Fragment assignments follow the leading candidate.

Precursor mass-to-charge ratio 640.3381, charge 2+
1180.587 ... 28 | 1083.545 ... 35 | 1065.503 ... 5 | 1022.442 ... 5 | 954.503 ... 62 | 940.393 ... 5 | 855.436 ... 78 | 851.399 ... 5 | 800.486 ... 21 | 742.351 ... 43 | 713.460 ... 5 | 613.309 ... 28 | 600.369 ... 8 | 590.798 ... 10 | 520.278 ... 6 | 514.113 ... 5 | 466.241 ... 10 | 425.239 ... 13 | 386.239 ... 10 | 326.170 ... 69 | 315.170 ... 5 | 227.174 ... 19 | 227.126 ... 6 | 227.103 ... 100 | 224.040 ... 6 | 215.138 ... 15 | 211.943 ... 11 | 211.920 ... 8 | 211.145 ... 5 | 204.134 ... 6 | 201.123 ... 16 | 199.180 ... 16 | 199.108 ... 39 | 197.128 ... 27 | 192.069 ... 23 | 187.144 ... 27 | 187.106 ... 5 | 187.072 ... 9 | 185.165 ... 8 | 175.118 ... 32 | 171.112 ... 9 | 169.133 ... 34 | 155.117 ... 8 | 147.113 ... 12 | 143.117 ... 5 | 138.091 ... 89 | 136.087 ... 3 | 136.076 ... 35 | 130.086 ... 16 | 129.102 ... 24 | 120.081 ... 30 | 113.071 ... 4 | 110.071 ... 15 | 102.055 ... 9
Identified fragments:
- 175.118: y1+ +R
- 466.241: y3+ +YQ
- 613.309: y4+ +F
- 742.351: y5+ +E
- 855.436: y6+ +L
- 954.503: y7+ +V
- 1083.545: y8+ +E
- 1180.587: y9+ +P
- 590.798: y9++
- 197.128: b2+ +VP
- 326.170: b3+ +E
- 425.239: b4+ +V
- 169.133: a2+
- 199.108: internal PE-CO
- 227.103: internal PE
- 102.055: imm(E)
- 120.081: imm(F)
- 136.076: imm(Y)
What it could be:
#1 VPEVLEFYQR	confident
Modified residues: none | Theoretical neutral mass: 1278.6608 Da | Share of listed intensity explained: 60% | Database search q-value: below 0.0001 | Protein: ATP-dependent DNA helicase PcrA (pcrA, O34580) | Location: 206-215 | Taxon: Bacillus subtilis | Measured neutral mass: 1278.662 Da

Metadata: organism=Bacillus subtilis subsp. subtilis str. 168. Conditions of this sample: strain: 168. Proteins were proteolysed with trypsin. Measurements were performed with Q Exactive as the instrument.